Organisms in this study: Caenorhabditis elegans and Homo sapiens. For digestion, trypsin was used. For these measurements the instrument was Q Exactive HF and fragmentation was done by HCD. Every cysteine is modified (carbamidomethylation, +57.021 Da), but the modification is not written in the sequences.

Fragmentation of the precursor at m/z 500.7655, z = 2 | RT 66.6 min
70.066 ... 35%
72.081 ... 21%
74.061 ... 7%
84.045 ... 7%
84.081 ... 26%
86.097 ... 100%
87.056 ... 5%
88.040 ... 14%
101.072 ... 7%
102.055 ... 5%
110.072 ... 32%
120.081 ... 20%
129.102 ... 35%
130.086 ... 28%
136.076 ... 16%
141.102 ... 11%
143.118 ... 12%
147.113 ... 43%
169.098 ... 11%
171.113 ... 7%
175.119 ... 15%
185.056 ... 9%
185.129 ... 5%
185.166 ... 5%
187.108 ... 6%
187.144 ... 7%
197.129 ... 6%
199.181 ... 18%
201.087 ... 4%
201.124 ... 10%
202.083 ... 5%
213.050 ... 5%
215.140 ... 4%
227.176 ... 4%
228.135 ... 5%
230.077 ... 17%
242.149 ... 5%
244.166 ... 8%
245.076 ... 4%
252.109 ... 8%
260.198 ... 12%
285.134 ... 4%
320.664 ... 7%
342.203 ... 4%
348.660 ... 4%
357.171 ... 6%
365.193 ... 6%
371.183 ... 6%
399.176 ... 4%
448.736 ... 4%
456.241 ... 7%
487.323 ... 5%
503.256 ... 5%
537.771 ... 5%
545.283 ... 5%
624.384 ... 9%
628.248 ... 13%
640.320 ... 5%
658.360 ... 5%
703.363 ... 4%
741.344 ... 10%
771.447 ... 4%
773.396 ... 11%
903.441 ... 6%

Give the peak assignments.
86.097 -> Imm-L/I, 147.113 -> y1, 129.102 -> y1-H2O, 110.072 -> Imm-H, 130.086 -> y1-NH3, 84.081 -> Imm-K-NH3, 120.081 -> Imm-F, 199.181 -> int LL-CO, 230.077 -> b2, 88.040 -> a1, 628.248 -> b5, 260.198 -> y2, 624.384 -> y5, 244.166 -> y4^2, 252.109 -> int HN, 365.193 -> int HNL, 487.323 -> y4, 202.083 -> a2, 87.056 -> Imm-N, 228.135 -> int NL, 213.050 -> b2-NH3, 227.176 -> int LL, 399.176 -> int NFH, 285.134 -> int FH, 771.447 -> y6

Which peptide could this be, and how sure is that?
1. DNFHNLLK	0.99

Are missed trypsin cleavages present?
Missed cleavages: none.